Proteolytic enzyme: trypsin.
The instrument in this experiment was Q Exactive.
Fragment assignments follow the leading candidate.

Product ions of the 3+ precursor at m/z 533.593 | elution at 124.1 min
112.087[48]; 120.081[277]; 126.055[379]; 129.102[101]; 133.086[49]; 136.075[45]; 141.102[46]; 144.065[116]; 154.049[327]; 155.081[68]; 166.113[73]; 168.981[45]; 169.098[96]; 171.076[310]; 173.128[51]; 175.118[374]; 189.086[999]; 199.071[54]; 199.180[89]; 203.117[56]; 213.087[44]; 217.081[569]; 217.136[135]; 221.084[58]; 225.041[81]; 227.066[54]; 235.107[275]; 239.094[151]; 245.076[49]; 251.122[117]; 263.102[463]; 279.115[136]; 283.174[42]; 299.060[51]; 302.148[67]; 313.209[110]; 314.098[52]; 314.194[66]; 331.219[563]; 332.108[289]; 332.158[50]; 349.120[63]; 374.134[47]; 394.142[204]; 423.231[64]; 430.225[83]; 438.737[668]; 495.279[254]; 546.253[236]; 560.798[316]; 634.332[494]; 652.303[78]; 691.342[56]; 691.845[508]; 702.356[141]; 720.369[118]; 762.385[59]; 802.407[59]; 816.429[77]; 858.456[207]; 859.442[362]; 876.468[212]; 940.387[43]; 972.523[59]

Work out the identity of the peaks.
y1 +R (175.118), y2 +R (331.219), y2++ (166.113), y7 (876.468), y7++ (438.737), y8++ +L (495.279), y9++ +M (560.798), y10++ +F (634.332), y11++ +D (691.845), b2 +SE (217.081), b3 +D (332.108), y2-H2O (313.209), y2-NH3 (314.194), y6-NH3 (762.385), y7-H2O (858.456), y7-NH3 (859.442), y7-NH3++ (430.225), y8-NH3 (972.523), b2-H2O (199.071), b3-H2O (314.098), a2 (189.086), int. PA-CO (141.102), int. PA (169.098), int. ED-H2O (227.066), int. AY (235.107), int. ED (245.076), int. FM-CO (251.122), int. DF (263.102), int. FM (279.115), int. PAY (332.158), int. DFM (394.142), int. PAYVD (546.253), int. PAYVDR (702.356), imm. R-NH3 (112.087), imm. F (120.081), imm. Y (136.075)

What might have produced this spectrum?
SEDFMLPAYVDRR
Assignment confidence: very high

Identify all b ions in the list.
b2 and b3.

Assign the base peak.
Peak m/z 189.086 -> a2: the first 2 residues (SE), charge 1+, minus CO.

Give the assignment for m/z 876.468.
The peak at m/z 876.468 is assigned to y7, which represents the last 7 residues (PAYVDRR), charge 1+.

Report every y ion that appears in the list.
y1, y2, y7, y8, y9, y10 and y11.